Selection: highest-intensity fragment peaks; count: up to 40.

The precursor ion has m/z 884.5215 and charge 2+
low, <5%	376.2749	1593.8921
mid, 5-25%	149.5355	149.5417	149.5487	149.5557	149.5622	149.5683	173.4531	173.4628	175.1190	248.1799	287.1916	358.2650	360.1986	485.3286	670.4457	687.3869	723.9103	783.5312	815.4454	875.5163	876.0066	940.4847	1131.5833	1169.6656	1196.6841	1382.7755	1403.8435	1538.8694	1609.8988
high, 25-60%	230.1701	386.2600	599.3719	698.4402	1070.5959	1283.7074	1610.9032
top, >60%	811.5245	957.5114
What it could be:
#1 [+229.1629]-GVVNVLPGSGSLVGQR | firm
Modified residues: a TMT 6/10/11-plex tag on the N-terminus
Formula: C74[13C]4H135N22[15N]O23
From protein: Cytosolic 10-formyltetrahydrofolate dehydrogenase (ALDH1L1, O75891)
Residues: 621-636
Fragment assignments: 175.1190 y1, 230.1701 tag ion, 287.1916 b1, 358.2650 a2, 360.1986 y3, 386.2600 b2, 485.3286 b3, 599.3719 b4, 670.4457 a5, 698.4402 b5, 783.5312 a6, 811.5245 b6, 875.5163 precursor-H2O^2+, 876.0066 precursor-NH3^2+, 940.4847 y10-NH3, 957.5114 y10, 1070.5959 y11, 1169.6656 y12, 1196.6841 b11, 1283.7074 y13, 1382.7755 y14

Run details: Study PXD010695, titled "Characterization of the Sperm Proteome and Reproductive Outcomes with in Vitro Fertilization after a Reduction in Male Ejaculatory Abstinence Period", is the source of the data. The biological material was derived from Homo sapiens. Recorded for this sample: material: sperm from semen; clinical group: normal. Enzyme used for proteolysis: trypsin. The instrument in this experiment was Orbitrap Fusion; ions were fragmented by HCD.